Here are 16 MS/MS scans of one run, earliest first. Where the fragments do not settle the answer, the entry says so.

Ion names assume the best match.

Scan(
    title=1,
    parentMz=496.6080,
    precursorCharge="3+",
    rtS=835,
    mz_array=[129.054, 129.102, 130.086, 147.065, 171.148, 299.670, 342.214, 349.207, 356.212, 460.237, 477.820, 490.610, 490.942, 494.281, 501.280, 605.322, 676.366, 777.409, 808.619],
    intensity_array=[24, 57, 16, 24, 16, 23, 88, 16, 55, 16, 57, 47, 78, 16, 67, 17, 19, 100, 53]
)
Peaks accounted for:
* 129.102 = y1-H2O
* 130.086 = y1-NH3
* 299.670 = b5^2
* 349.207 = y3
* 356.212 = b6^2
* 460.237 = y4-NH3
* 490.610 = precursor-H2O^3
* 490.942 = precursor-NH3^3
* 494.281 = y9^2
* 501.280 = b4
* 605.322 = y5
* 676.366 = y6
* 777.409 = y7
Best hit: RESKPLTAQQTTK
Conf.: 99%
Other possibilities: none found
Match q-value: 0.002
Organism: Homo sapiens
Termini: one end was not made by the enzyme

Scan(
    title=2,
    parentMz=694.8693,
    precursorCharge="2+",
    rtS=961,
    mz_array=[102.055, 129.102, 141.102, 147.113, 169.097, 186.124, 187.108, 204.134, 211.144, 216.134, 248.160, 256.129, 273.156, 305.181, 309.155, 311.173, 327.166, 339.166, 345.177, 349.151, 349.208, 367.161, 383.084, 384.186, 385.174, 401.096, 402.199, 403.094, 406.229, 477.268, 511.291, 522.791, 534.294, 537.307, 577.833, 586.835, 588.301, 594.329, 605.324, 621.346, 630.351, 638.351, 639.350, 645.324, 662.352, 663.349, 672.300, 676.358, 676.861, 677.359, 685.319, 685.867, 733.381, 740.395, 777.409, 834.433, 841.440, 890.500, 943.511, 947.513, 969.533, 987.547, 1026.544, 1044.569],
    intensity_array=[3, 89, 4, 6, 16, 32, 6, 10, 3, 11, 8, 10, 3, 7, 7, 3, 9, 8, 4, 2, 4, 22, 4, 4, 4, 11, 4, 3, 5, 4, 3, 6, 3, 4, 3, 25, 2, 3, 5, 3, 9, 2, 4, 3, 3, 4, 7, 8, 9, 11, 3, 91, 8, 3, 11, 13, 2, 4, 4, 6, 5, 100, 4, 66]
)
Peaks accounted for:
* 102.055 = a1
* 186.124 = y1-H2O
* 187.108 = y1-NH3
* 204.134 = y1
* 305.181 = y2
* 327.166 = b3-H2O
* 345.177 = b3
* 406.229 = y3
* 511.291 = PLTAQ internal
* 522.791 = y9^2
* 537.307 = b5-H2O
* 577.833 = y10-H2O^2
* 586.835 = y10^2
* 621.346 = y11-H2O^2
* 630.351 = y11^2
* 638.351 = b6-H2O
* 639.350 = PLTAQQ internal
* 645.324 = y5-NH3
* 662.352 = y5
* 685.867 = precursor-H2O^2
* 733.381 = y6
* 834.433 = y7
* 947.513 = y8
* 1044.569 = y9
Best hit: ESKPLTAQQTTK(+57.02)
Conf.: 50%
Other possibilities: ESK(+57.02)PLTAQQTTK 5%

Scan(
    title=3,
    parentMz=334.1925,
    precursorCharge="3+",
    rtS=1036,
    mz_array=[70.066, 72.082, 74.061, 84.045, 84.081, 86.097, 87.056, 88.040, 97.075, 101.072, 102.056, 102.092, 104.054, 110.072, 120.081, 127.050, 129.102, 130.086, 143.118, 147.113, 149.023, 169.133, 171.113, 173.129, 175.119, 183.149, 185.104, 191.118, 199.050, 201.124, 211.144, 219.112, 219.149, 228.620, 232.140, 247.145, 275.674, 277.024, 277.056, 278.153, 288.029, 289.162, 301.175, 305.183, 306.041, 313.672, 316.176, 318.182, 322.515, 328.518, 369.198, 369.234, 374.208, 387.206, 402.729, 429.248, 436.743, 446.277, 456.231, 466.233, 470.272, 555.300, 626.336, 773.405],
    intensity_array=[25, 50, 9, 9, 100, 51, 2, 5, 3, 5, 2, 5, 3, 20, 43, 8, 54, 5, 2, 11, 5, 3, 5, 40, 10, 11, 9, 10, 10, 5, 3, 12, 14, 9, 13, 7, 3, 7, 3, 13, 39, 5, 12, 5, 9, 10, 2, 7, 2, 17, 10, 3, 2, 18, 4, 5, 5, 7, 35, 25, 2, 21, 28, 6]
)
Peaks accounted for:
* 72.082 = immonium V
* 84.081 = immonium K-NH3
* 110.072 = immonium H
* 120.081 = immonium F
* 175.119 = y1
* 185.104 = y3^2
* 211.144 = b2-NH3
* 228.620 = y4^2
* 232.140 = y2
* 278.153 = y5^2
* 313.672 = y6^2
* 318.182 = VFA internal
* 328.518 = precursor-NH3^3
* 369.198 = y3
* 387.206 = y7^2
* 429.248 = b4-NH3
* 436.743 = y8^2
* 446.277 = b4
* 456.231 = y4
* 555.300 = y5
* 626.336 = y6
* 773.405 = y7
Best hit: KVFAVSHGR
Conf.: 99%
Other possibilities: none found
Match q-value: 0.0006
Organism: Homo sapiens
Termini: one end was not made by the enzyme

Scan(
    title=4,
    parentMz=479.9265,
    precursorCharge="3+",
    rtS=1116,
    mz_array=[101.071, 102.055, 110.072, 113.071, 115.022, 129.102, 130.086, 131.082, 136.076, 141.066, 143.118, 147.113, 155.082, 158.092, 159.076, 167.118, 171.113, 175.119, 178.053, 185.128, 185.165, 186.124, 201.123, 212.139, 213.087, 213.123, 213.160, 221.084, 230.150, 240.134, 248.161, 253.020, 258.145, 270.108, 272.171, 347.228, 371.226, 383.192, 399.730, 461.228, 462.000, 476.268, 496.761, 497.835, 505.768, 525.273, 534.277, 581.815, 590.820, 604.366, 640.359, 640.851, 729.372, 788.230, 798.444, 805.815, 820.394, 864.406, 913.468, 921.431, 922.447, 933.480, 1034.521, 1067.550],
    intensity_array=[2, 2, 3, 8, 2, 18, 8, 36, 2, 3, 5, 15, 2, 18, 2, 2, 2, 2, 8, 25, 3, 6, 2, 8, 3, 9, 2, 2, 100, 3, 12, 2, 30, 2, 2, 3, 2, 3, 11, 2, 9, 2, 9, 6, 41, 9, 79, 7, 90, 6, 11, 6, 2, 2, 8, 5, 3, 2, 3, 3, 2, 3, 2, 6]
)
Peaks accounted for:
* 102.055 = immonium E
* 110.072 = immonium H
* 129.102 = y1-H2O
* 130.086 = y1-NH3
* 131.082 = a1
* 143.118 = IG-CO internal
* 147.113 = y1
* 155.082 = GP internal
* 159.076 = b1
* 171.113 = IG internal
* 185.165 = VI-CO internal
* 201.123 = VT internal
* 213.087 = PD internal
* 213.160 = VI internal
* 230.150 = a2
* 240.134 = b2-H2O
* 248.161 = y2
* 258.145 = b2
* 270.108 = GPD internal
* 347.228 = y3
* 371.226 = b3
* 383.192 = IGPD internal
* 399.730 = y7^2
* 476.268 = y4
* 496.761 = y9-H2O^2
* 505.768 = y9^2
* 525.273 = y10-H2O^2
* 534.277 = y10^2
* 581.815 = y11-H2O^2
* 590.820 = y11^2
* 604.366 = y5
* 640.359 = y12^2
* 798.444 = y7
* 913.468 = y8
* 1067.550 = y10
Best hit: (+57.02)-TVIGPDGHKEVTK
Conf.: 85%
Other possibilities: none found
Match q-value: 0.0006
Organism: Homo sapiens

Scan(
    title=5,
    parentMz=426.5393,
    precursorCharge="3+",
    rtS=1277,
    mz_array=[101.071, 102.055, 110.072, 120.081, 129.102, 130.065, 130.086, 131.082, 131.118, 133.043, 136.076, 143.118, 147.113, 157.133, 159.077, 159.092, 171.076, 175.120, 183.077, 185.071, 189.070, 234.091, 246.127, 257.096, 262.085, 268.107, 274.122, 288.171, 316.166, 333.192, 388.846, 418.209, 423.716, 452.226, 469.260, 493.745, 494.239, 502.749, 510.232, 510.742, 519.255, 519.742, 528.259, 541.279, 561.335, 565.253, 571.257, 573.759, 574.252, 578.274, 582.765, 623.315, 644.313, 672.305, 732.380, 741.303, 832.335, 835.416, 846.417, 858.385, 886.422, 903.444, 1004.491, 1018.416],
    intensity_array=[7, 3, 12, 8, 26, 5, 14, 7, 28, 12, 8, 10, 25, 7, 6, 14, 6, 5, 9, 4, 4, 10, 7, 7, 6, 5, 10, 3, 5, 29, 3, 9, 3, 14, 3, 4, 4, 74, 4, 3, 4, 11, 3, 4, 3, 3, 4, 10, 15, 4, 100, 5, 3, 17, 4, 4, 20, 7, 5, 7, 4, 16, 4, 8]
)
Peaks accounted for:
* 102.055 = immonium E
* 129.102 = y1-H2O
* 130.086 = y1-NH3
* 131.082 = TG-CO internal
* 133.043 = immonium C(cam)
* 147.113 = y1
* 159.077 = TG internal
* 159.092 = immonium W
* 234.091 = C(+57.02)T-CO internal
* 246.127 = a2
* 262.085 = C(+57.02)T internal
* 274.122 = b2
* 316.166 = y2-NH3
* 333.192 = y2
* 388.846 = y10^3
* 423.716 = y7^2
* 452.226 = y8^2
* 493.745 = y9-H2O^2
* 494.239 = y9-NH3^2
* 502.749 = y9^2
* 519.255 = y4
* 573.759 = y10-H2O^2
* 574.252 = y10-NH3^2
* 582.765 = y10^2
* 732.380 = y6
* 846.417 = y7
* 886.422 = y8-NH3
* 903.444 = y8
* 1004.491 = y9
Best hit: IC(+57.02)TGNGRGEWK
Conf.: 99%
Other possibilities: none found
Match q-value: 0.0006
Organism: Homo sapiens
Termini: one end was not made by the enzyme

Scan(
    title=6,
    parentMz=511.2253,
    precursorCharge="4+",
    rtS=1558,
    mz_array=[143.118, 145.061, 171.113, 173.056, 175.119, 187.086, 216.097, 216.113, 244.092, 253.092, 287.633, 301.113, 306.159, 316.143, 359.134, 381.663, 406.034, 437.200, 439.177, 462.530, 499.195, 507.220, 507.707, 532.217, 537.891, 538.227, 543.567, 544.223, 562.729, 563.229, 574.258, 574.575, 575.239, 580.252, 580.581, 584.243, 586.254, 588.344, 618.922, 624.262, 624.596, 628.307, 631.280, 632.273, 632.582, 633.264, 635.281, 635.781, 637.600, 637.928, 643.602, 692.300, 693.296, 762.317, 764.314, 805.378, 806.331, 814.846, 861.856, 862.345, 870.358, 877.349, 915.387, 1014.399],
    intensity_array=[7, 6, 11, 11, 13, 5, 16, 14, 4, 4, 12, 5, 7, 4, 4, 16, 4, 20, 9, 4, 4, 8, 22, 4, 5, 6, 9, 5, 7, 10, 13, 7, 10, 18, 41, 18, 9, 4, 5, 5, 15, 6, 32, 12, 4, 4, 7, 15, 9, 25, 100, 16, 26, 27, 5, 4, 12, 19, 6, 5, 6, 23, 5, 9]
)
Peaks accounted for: no ion series assigned
Best hit: not identified

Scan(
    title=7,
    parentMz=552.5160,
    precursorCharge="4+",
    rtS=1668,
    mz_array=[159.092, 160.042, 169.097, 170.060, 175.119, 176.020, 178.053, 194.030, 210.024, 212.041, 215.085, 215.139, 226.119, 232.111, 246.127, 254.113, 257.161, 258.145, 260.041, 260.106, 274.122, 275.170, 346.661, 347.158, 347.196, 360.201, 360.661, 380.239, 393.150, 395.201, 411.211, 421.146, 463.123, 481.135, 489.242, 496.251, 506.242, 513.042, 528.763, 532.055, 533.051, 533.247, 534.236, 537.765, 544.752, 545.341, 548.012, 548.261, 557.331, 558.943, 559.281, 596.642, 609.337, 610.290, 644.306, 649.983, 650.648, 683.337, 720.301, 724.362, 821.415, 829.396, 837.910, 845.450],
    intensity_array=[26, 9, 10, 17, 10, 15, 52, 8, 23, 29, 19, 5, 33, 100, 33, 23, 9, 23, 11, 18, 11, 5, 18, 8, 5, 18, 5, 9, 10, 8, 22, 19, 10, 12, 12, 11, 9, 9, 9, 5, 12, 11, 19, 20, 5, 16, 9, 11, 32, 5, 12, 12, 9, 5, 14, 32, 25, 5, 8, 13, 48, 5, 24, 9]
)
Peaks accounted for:
* 159.092 = immonium W
* 232.111 = a2
* 258.145 = y2-H2O
* 260.106 = b2
* 347.196 = y3
* 548.012 = precursor-H2O^4
* 548.261 = precursor-NH3^4
* 557.331 = y5
* 558.943 = y15^3
* 596.642 = y16^3
* 649.983 = y17^3
* 829.396 = y15-NH3^2
* 837.910 = y15^2
* 845.450 = y7
Best hit: C(+57.02)VC(+57.02)LGNGKGEWTC(+57.02)KPIAEK
Conf.: 60%
Other possibilities: none found

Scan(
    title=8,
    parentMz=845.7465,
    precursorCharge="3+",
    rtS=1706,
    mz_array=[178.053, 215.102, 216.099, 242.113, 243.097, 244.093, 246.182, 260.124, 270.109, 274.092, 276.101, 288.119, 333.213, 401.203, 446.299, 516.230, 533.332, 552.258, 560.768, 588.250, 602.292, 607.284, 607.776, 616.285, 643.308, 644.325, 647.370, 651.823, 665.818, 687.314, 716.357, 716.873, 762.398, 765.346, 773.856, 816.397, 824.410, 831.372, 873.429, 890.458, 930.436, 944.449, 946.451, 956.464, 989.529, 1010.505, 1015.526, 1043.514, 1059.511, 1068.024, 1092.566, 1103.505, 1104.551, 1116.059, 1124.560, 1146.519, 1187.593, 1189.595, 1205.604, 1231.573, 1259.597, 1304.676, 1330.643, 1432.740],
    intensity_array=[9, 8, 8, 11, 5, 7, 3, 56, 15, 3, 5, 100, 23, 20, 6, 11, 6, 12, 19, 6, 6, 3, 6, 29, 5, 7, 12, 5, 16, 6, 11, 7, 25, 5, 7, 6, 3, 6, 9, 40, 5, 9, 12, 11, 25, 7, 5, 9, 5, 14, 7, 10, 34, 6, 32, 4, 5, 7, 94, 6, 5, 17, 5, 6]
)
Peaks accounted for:
* 215.102 = DV internal
* 216.099 = SQ internal
* 244.093 = QD internal
* 246.182 = y2
* 260.124 = a2
* 270.109 = b2-H2O
* 276.101 = QM(+15.99) internal
* 288.119 = b2
* 333.213 = y3
* 401.203 = b3
* 446.299 = y4
* 516.230 = b4
* 533.332 = y5
* 552.258 = b9^2
* 607.284 = b10-H2O^2
* 607.776 = b10-NH3^2
* 616.285 = b10^2
* 644.325 = b5
* 647.370 = y6
* 665.818 = b11^2
* 687.314 = PSQM(+15.99)QV internal
* 716.873 = y13^2
* 762.398 = y7
* 765.346 = b13-NH3^2
* 773.856 = b13^2
* 824.410 = precursor-CH4SO^3
* 873.429 = y8-NH3
* 890.458 = y8
* 946.451 = y17^2
* 956.464 = b8
* 989.529 = y9
* 1010.505 = y18^2
* 1059.511 = y19-NH3^2
* 1068.024 = y19^2
* 1092.566 = y20-CH4SO^2
* 1103.505 = b9
* 1104.551 = y10
* 1116.059 = y20-NH3^2
* 1124.560 = y20^2
* 1187.593 = y11-H2O
* 1205.604 = y11
* 1231.573 = b10
* 1304.676 = y12
* 1330.643 = b11
* 1432.740 = y13
Best hit: TE(+57.02)IDKPSQM(+15.99)QVTDVQDNSISVK
Conf.: 55%
Other possibilities: (+57.02)-TEIDKPSQM(+15.99)QVTDVQDNSISVK 15%

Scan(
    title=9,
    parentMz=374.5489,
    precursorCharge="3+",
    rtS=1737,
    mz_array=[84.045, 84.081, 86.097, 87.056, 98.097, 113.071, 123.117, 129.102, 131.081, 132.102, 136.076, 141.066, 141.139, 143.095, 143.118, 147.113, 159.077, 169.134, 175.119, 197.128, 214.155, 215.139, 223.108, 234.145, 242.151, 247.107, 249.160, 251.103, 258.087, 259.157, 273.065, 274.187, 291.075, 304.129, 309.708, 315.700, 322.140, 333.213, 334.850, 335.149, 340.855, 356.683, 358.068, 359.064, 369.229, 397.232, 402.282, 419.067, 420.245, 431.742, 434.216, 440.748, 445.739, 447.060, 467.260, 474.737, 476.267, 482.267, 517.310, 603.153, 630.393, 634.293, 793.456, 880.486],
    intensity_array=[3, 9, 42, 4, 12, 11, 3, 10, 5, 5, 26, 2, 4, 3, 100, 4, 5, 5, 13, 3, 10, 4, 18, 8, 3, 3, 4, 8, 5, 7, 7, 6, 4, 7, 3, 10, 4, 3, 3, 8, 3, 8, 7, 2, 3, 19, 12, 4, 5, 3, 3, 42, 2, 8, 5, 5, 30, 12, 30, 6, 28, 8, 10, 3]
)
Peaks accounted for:
* 84.081 = immonium K-NH3
* 86.097 = immonium L/I
* 131.081 = AS-CO internal
* 136.076 = immonium Y
* 141.066 = AS-H2O internal
* 143.118 = a1
* 159.077 = AS internal
* 175.119 = y1
* 214.155 = a2
* 223.108 = SY-CO internal
* 242.151 = b2
* 251.103 = SY internal
* 259.157 = y4^2
* 274.187 = y2
* 304.129 = ASY-H2O internal
* 315.700 = y5^2
* 322.140 = ASY internal
* 397.232 = y6^2
* 402.282 = y3
* 431.742 = y7-H2O^2
* 440.748 = y7^2
* 467.260 = y8-H2O^2
* 476.267 = y8^2
* 517.310 = y4
* 630.393 = y5
* 793.456 = y6
* 880.486 = y7
Best hit: (+57.02)-LASYLDKVR
Conf.: 85%
Other possibilities: none found
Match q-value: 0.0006

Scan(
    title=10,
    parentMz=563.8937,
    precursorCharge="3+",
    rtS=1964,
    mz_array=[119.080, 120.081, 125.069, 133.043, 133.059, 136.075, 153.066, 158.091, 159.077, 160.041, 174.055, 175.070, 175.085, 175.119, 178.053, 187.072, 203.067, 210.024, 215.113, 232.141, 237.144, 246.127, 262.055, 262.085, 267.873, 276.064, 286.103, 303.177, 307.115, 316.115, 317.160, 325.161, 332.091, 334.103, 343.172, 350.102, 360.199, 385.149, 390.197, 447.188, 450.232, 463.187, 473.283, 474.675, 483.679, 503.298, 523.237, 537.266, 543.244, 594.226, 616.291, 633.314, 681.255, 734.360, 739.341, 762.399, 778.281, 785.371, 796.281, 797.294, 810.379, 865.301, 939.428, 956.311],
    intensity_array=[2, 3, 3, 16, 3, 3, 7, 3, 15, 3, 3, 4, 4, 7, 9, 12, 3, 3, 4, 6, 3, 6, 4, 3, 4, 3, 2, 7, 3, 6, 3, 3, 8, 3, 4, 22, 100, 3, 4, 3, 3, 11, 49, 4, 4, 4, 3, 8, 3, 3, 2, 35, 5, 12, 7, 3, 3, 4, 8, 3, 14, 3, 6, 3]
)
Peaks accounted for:
* 133.043 = immonium C(cam)
* 158.091 = y1-NH3
* 175.070 = a2
* 175.119 = y1
* 203.067 = b2
* 215.113 = y2-NH3
* 232.141 = y2
* 237.144 = y5^2
* 262.085 = C(+57.02)T internal
* 276.064 = DC(+57.02) internal
* 286.103 = b3-CH4SO
* 303.177 = y3
* 317.160 = y6^2
* 332.091 = b3-H2O
* 334.103 = W(+31.99)D internal
* 343.172 = y4-NH3
* 350.102 = b3
* 360.199 = y4
* 447.188 = IW(+31.99)D internal
* 463.187 = b4
* 473.283 = y5
* 594.226 = M(+15.99)IW(+31.99)D internal
* 616.291 = y6-NH3
* 633.314 = y6
* 681.255 = b5
* 734.360 = y7
* 796.281 = b6
* 956.311 = b7
Best hit: DSM(+15.99)IW(+31.99)DC(+57.02)TC(+57.02)IGAGR
Conf.: 90%
Other possibilities: none found
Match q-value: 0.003
Organism: Homo sapiens

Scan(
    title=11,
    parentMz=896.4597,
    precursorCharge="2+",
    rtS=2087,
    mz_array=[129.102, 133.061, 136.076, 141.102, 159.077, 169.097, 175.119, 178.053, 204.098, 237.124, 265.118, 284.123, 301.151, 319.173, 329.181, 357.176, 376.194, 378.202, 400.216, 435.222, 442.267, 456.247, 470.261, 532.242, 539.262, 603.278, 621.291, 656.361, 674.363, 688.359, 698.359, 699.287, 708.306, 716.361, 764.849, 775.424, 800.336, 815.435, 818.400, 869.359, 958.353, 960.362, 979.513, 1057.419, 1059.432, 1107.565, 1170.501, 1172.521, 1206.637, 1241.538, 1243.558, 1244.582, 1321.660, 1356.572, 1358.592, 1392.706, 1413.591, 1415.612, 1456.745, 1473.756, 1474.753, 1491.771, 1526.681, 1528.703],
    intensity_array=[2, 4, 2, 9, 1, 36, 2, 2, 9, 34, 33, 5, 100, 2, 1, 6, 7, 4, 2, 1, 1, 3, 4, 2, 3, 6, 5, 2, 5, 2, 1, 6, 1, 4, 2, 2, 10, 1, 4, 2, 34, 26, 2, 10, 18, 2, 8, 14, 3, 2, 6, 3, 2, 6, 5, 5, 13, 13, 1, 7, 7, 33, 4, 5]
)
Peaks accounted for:
* 133.061 = y1
* 204.098 = y2
* 284.123 = y3-NH3
* 301.151 = y3
* 400.216 = y4
* 656.361 = b6-H2O
* 674.363 = b6
* 775.424 = b7
* 979.513 = b9
* 1107.565 = b10
* 1206.637 = b11
* 1321.660 = b12
* 1392.706 = b13
* 1473.756 = b14-H2O
* 1474.753 = b14-NH3
* 1491.771 = b14
Best hit: TKTETITGFQVDAVPAN
Conf.: 99%
Other possibilities: none found
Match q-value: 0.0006
Organism: Homo sapiens
Termini: one end was not made by the enzyme

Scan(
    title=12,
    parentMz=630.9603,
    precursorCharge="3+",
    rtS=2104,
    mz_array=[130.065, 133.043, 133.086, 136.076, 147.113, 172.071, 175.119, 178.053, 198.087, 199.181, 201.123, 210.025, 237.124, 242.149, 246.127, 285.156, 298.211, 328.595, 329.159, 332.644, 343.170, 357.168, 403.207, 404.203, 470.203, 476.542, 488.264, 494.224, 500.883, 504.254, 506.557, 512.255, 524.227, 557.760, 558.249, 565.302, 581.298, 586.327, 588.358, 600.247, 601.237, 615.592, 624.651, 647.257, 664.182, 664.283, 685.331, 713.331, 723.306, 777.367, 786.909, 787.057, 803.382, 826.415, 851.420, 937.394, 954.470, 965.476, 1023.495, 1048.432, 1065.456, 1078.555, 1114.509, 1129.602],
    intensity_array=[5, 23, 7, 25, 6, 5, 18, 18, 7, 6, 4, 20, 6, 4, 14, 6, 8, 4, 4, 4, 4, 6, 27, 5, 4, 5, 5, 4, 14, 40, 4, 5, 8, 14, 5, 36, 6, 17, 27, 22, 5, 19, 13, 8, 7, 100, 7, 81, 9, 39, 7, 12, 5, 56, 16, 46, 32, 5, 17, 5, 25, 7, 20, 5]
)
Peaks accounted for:
* 133.043 = immonium C(cam)
* 172.071 = GN internal
* 175.119 = y1
* 242.149 = LQ internal
* 285.156 = GNL internal
* 329.159 = y3-NH3
* 332.644 = y6^2
* 357.168 = b6^2
* 403.207 = y4
* 504.254 = y5
* 524.227 = y9-H2O^2
* 557.760 = b9^2
* 600.247 = b5
* 647.257 = y6-NH3
* 664.283 = y6
* 713.331 = b6
* 777.367 = y7
* 826.415 = b7
* 937.394 = y8
* 954.470 = b8
* 1048.432 = y9-NH3
* 1065.456 = y9
* 1114.509 = b9
Best hit: (+43.01)-DNRGNLLQC(+57.02)IC(+57.02)TGNGR
Conf.: 50%
Other possibilities: none found

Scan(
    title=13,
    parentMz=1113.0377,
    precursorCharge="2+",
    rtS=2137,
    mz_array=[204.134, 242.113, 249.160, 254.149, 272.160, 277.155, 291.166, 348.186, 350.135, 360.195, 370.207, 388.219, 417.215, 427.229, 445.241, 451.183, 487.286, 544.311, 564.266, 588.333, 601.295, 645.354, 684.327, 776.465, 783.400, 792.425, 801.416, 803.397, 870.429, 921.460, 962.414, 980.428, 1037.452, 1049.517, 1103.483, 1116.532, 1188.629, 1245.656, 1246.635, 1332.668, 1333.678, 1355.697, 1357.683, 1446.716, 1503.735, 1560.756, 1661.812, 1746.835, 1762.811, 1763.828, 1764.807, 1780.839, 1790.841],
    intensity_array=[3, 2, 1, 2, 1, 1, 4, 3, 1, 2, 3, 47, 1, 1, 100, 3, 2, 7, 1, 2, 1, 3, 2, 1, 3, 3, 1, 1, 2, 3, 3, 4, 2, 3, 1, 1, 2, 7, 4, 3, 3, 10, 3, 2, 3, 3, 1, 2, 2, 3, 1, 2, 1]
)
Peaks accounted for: no ion series assigned
Best hit: no confident match

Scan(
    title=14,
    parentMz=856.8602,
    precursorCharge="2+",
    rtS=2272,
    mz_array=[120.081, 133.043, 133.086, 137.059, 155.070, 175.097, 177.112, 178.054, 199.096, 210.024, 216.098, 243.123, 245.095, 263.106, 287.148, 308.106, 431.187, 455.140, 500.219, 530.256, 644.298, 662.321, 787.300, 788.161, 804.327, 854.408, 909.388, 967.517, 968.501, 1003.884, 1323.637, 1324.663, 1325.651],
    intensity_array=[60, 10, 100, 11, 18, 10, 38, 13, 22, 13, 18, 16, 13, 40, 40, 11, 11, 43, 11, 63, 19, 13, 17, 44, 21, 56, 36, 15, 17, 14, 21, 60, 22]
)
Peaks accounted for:
* 120.081 = immonium F
* 133.043 = immonium C(cam)
* 216.098 = b2
* 245.095 = y2-H2O
* 263.106 = y2
* 431.187 = b4
* 455.140 = C(+57.02)FM(+15.99) internal
* 500.219 = C(+57.02)PIE internal
* 530.256 = b5
* 644.298 = b6
* 787.300 = b7-NH3
* 804.327 = b7
* 909.388 = y7
Best hit: TNTNVNC(+57.02)PIEC(+57.02)FM(+15.99)P
Conf.: 75%
Other possibilities: TNTNVNC(+57.02)PIEC(+57.02)FMP(+15.99) 15%
Organism: Homo sapiens

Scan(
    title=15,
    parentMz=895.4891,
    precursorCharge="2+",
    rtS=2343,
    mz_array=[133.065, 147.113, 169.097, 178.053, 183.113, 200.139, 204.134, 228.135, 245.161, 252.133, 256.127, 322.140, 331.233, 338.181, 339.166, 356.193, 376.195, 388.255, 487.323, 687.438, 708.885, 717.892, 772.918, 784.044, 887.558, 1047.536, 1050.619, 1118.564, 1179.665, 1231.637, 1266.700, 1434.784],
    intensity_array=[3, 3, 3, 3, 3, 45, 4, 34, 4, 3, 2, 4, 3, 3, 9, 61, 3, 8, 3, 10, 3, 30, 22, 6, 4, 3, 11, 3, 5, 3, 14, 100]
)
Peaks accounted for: no ion series assigned
Best hit: not identified

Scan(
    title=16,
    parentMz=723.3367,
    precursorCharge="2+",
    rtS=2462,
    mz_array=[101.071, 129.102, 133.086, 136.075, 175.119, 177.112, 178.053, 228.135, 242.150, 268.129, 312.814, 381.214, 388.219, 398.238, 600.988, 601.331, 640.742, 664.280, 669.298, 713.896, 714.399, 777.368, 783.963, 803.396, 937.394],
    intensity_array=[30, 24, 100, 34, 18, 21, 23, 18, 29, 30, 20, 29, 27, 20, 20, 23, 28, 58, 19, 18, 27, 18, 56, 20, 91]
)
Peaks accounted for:
* 101.071 = immonium Q
* 175.119 = y1
* 268.129 = b3
* 381.214 = b4
* 664.280 = y6
* 669.298 = b6
* 777.368 = y7
* 937.394 = y8
Best hit: GN(-17.03)LLQC(+57.02)IC(+57.02)TGNGR
Conf.: 70%
Other possibilities: none found

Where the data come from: organism=Homo sapiens. Protein cleavage by trypsin. The spectra were recorded with HCD fragmentation.